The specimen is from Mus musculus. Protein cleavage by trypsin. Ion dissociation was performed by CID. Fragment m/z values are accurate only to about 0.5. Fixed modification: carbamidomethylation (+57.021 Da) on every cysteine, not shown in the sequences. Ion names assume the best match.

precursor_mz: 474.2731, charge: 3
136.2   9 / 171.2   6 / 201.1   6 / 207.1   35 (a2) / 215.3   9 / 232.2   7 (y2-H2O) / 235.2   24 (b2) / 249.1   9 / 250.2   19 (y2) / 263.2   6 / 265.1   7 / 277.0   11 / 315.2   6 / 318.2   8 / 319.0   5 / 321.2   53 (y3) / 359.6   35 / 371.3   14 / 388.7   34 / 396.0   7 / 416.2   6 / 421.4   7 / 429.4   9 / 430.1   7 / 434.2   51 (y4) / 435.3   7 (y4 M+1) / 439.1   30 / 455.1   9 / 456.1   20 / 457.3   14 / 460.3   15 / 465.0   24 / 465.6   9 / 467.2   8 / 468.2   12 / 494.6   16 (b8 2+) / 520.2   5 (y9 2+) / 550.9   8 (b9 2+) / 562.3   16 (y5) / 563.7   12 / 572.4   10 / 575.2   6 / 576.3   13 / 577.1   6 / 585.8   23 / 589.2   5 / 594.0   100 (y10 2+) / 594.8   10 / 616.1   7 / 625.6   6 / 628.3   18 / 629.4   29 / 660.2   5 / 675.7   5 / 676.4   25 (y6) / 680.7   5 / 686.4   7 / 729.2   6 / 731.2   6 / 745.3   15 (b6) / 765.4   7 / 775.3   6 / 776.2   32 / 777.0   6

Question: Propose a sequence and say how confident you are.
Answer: AYFHLLNQIAPK(+6.02), secure

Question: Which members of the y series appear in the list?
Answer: y2, y3, y4, y5, y6, y9 and y10.

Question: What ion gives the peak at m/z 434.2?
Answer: Peak at m/z 434.2, assigned y4: the last 4 residues (IAPK), charge 1+.

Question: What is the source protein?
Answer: Plastin-1 (Pls1, Q3V0K9), residues 300 to 311; number of other genes with the same peptide: 1.